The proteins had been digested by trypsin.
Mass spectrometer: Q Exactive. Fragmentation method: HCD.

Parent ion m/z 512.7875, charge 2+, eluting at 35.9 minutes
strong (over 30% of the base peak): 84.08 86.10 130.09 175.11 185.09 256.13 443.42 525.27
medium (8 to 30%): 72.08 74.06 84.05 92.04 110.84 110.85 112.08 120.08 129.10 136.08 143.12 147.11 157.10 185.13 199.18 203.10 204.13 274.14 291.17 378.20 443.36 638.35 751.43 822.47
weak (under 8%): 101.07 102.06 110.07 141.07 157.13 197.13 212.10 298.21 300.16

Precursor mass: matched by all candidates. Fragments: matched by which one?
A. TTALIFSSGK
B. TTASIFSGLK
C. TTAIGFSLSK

A: TTALIFSSGK.

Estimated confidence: 99%
Fragment matches: a1 (74.06), imm K-NH3 (84.08), imm L/I (86.10), imm F (120.08), y1-H2O (129.10), y1-NH3 (130.09), y1 (147.11), AL-CO internal (157.13), a2 (175.11), b2-H2O (185.09), AL internal (185.13), b2 (203.10), y2 (204.13), b3-H2O (256.13), b3 (274.14), y3 (291.17), ALI internal (298.21), y4 (378.20), y5 (525.27), y6 (638.35), y7 (751.43), y8 (822.47)